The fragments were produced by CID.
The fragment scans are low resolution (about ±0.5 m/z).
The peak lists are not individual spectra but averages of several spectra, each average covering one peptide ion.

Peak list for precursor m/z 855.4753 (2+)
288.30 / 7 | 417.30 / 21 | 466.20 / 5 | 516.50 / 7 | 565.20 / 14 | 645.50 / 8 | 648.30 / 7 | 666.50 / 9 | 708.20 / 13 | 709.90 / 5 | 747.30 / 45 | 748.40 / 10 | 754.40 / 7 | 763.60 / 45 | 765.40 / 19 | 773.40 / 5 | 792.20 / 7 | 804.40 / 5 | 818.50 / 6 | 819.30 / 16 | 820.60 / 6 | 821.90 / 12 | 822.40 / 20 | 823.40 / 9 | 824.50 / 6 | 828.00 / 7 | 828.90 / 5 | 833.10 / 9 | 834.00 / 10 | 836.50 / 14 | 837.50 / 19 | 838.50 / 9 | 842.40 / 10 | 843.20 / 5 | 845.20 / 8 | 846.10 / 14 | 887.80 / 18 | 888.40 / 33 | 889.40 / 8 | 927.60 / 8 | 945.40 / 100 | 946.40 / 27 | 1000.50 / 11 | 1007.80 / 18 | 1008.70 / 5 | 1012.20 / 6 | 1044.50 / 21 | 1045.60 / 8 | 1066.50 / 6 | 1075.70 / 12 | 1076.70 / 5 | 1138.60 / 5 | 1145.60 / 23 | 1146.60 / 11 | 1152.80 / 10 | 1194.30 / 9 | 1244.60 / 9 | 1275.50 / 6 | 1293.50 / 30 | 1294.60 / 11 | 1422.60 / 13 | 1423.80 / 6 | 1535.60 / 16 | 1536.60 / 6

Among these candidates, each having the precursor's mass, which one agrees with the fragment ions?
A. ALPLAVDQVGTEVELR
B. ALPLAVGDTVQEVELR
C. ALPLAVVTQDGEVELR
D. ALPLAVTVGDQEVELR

Choice D (ALPLAVTVGDQEVELR).

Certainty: 99%
Peak identities: y2 at 288.30, y3 at 417.30, y5 at 645.50, y6 at 773.40, y7 at 888.40, y8 at 945.40, y9 at 1044.50, y10 at 1145.60, y11 at 1244.60, y14^2 at 763.60, b5 at 466.20, b6 at 565.20, b7 at 666.50, b8 at 765.40, b9 at 822.40, b13 at 1293.50, b14 at 1422.60, b15 at 1535.60, y14-H2O^2 at 754.40, b7-H2O at 648.30, b8-H2O at 747.30, b9-H2O at 804.40, b13-H2O at 1275.50, b8-H2O 13C at 748.40, b9 13C at 823.40, y7 13C at 889.40, y8 13C at 946.40, y9 13C at 1045.60, y10 13C at 1146.60, b13 13C at 1294.60, b15 13C at 1536.60